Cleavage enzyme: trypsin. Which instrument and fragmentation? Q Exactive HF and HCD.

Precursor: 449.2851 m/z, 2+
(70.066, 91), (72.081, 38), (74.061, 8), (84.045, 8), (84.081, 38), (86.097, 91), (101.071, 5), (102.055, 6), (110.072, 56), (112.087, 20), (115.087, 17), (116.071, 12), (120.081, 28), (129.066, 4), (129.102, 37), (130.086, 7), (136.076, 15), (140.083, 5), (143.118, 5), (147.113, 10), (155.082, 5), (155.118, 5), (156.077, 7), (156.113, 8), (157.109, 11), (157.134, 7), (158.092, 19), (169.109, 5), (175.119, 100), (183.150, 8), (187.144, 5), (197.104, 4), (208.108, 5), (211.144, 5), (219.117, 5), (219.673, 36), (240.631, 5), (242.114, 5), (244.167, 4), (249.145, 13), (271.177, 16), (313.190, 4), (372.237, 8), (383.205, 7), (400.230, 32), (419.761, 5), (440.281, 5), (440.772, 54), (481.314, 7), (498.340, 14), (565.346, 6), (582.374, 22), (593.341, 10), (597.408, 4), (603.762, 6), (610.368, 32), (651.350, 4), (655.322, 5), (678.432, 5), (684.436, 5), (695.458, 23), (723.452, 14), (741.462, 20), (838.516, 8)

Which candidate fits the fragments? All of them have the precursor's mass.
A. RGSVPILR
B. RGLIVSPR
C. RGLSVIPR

The answer is A. Compare the matched b and y ions: 9 for A, 4 for B and 4 for C.

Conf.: 99%
Matched peaks: {"175.12": "y1", "70.07": "imm. P", "86.10": "imm. L/I", "440.77": "precursor-NH3++", "72.08": "imm. V", "400.23": "b4", "610.37": "b6", "695.46": "a7", "582.37": "a6", "741.46": "y7", "112.09": "imm. R-NH3", "158.09": "y1-NH3", "271.18": "y2-NH3", "723.45": "b7", "498.34": "y4", "249.15": "b5++", "157.11": "y1-H2O", "593.34": "b6-NH3", "183.15": "PI-CO internal", "372.24": "a4", "383.21": "b4-NH3", "481.31": "y4-NH3", "684.44": "y6", "211.14": "PI internal", "440.28": "precursor-H2O++", "240.63": "b5-NH3++", "197.10": "b2-NH3", "597.41": "y5"}